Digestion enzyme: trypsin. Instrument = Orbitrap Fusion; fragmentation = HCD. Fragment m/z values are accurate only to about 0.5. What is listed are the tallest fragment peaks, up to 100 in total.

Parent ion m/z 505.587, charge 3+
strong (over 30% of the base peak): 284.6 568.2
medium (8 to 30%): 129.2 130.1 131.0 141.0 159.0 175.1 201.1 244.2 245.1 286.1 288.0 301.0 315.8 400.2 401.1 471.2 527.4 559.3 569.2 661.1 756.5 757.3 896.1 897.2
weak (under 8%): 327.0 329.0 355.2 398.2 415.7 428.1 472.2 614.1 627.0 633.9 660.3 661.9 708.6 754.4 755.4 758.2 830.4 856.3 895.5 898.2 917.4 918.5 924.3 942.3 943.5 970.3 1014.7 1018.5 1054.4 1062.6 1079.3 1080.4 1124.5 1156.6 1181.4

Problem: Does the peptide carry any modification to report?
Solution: No, none to report.

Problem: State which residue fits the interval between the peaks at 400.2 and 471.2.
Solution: The step is 71.0; alanine (A) has residue mass 71.0 and matches it.

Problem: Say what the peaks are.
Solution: 131.0 (a2+), 141.0 (b2-H2O+), 159.0 (b2+), 175.1 (y1+), 201.1 (y4++), 284.6 (y6++), 329.0 (y3+), 400.2 (y4+), 415.7 (b9-H2O++), 428.1 (b5-H2O+), 471.2 (y5+), 472.2 (y5+ isotope), 568.2 (y6+), 569.2 (y6+ isotope), 614.1 (b7-H2O+), 661.9 (b15-H2O++), 754.4 (y8+), 830.4 (b9-H2O+), 1156.6 (y12+)

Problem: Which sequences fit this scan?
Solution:
- SAAESVSESVPAAGPR, probability 0.99

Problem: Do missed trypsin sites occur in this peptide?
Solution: No site was missed.

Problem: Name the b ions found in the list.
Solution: b2.

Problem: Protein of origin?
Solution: Ubiquitin carboxyl-terminal hydrolase (usp5.S, A0A8J0T4P2), residues 775 to 790 (shared; other genes: 1).